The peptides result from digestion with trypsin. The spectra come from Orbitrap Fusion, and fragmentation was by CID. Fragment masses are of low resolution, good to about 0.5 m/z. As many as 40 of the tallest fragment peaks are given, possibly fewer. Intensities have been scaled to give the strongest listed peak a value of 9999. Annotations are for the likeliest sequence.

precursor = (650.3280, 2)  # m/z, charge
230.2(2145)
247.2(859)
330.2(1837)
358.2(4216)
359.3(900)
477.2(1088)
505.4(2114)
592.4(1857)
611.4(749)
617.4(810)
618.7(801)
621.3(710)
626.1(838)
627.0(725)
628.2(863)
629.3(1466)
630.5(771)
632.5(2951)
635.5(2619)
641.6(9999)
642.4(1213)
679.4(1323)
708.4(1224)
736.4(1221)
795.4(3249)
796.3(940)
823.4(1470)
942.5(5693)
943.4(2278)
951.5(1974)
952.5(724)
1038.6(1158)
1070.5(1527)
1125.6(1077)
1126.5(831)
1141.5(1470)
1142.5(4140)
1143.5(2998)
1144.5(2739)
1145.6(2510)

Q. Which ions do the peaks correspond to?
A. 477.2 y4; 621.3 y6; 708.4 y7; 795.4 y8; 942.5 y9; 358.2 b1; 505.4 b2; 592.4 b3; 679.4 b4; 736.4 b5; 823.4 b6; 951.5 b7; 1038.6 b8; 1125.6 b9; 330.2 a1; 641.6 p-H2O++; 359.3 b1 iso1; 796.3 y8 iso1; 943.4 y9 iso1; 952.5 b7 iso1; 1126.5 b9 iso1

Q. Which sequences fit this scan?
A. [+229.1629]-QFSSGSQSSR
Est. probability: 99%
Next best: nothing close

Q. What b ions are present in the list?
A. b1, b2, b3, b4, b5, b6, b7, b8 and b9.